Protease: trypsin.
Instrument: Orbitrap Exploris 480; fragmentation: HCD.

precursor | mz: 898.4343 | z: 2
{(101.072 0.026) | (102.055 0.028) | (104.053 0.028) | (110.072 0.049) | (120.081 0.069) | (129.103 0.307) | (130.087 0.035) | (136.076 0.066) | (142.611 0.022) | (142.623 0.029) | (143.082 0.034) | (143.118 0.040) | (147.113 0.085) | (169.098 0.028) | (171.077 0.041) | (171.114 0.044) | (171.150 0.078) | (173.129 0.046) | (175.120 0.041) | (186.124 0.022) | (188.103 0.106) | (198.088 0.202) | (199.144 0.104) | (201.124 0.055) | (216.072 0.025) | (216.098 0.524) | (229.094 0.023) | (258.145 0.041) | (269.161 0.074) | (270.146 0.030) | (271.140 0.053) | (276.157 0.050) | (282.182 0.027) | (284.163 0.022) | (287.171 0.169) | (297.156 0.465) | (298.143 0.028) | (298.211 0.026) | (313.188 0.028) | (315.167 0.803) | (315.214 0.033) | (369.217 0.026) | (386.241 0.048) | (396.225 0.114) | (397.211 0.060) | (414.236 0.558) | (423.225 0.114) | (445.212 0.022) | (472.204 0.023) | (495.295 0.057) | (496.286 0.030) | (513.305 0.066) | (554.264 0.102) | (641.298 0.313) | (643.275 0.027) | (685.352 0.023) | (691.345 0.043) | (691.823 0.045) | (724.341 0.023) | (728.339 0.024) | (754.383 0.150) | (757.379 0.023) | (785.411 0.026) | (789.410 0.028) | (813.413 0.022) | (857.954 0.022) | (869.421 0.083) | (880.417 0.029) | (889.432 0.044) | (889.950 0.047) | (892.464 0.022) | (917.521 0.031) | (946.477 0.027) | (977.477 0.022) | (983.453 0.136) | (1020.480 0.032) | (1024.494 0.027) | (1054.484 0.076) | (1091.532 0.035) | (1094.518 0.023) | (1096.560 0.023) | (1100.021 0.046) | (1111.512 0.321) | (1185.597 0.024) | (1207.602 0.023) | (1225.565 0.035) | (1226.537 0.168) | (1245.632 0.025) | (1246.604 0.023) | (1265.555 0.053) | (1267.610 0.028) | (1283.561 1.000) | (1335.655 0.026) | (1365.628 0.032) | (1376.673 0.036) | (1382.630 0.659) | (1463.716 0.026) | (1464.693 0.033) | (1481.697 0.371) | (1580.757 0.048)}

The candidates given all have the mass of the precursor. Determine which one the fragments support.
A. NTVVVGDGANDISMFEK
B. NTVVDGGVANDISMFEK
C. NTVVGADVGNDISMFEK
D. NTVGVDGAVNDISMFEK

Answer: A
Matching the b and y ions to the spectrum gives 21 for A, 18 for B, 16 for C and 13 for D.

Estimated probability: 99%
Fragment annotation: 147.113 = y1 +K, 276.157 = y2 +E, 423.225 = y3 +F, 554.264 = y4 +M, 641.298 = y5 +S, 754.383 = y6 +I, 983.453 = y8 +ND, 1054.484 = y9 +A, 1111.512 = y10 +G, 1226.537 = y11 +D, 1283.561 = y12 +G, 1382.630 = y13 +V, 691.823 = y13²⁺, 1481.697 = y14 +V, 1580.757 = y15 +V, 216.098 = b2 +NT, 315.167 = b3 +V, 414.236 = b4 +V, 513.305 = b5 +V, 685.352 = b7 +GD, 813.413 = b9 +GA, 129.103 = y1-H2O, 130.087 = y1-NH3, 258.145 = y2-H2O, 1265.555 = y12-H2O, 198.088 = b2-H2O, 297.156 = b3-H2O, 298.143 = b3-NH3, 396.225 = b4-H2O, 397.211 = b4-NH3, 495.295 = b5-H2O, 1225.565 = b13-NH3, 188.103 = a2, 287.171 = a3, 386.241 = a4, 889.432 = parent-H2O²⁺, 171.150 = internal-VV-CO, 173.129 = internal-TV-CO, 199.144 = internal-VV, 201.124 = internal-TV, 298.211 = internal-VVV, 102.055 = immonium E, 104.053 = immonium M, 120.081 = immonium F